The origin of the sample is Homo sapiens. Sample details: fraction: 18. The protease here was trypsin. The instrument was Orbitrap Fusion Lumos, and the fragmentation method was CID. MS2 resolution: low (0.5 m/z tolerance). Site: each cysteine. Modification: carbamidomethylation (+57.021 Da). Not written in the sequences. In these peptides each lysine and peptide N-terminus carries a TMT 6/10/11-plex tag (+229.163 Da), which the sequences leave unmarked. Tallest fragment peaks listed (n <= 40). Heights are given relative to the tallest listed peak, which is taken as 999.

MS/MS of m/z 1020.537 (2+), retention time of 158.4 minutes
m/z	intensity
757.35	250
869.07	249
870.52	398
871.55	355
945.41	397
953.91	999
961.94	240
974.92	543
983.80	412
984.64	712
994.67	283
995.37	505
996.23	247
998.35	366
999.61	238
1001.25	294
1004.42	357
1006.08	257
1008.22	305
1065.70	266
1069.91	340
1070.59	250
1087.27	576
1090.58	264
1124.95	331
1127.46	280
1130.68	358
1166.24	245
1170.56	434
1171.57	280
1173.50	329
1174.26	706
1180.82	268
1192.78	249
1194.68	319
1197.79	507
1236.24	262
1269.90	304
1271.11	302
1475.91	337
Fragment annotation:
y9 1170.56
b5 757.35
b6 +I 870.52
y9 isotope 1171.57
Assignment: DVLAEIPEQFLSYMR, probability 60%